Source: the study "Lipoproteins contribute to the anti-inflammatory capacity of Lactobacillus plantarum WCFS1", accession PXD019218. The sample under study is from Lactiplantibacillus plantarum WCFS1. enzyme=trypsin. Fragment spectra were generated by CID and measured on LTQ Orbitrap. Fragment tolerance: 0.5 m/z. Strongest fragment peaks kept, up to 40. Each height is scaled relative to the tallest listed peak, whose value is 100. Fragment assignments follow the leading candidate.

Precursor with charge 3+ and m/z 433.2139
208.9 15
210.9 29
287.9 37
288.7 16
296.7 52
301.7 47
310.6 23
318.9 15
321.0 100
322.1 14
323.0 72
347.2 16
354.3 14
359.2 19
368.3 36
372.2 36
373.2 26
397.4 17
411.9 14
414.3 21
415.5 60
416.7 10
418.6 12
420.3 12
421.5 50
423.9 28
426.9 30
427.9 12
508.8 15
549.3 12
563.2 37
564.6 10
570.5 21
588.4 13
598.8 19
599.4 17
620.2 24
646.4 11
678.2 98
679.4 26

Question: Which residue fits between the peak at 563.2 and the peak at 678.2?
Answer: Taking the difference yields 115.0, in agreement with aspartate (D), residue mass 115.0.

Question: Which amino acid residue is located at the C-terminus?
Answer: Lysine, i.e. K.

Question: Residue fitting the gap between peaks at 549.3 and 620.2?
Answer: The gap equals 70.9 and corresponds to alanine (A), which has a residue mass of 71.0.

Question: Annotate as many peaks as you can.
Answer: y3 = 347.2 | y5 = 563.2 | y6 = 678.2 | y10^2 = 570.5 | y11^2 = 598.8 | b5 = 549.3 | b6 = 620.2 | b6^2 = 310.6 | b7^2 = 368.3

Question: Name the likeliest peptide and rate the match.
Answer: TGKDFADESTVK
Probability: 0.98

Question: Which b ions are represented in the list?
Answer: b5, b6 and b7.

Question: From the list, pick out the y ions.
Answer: y3, y5, y6, y10 and y11.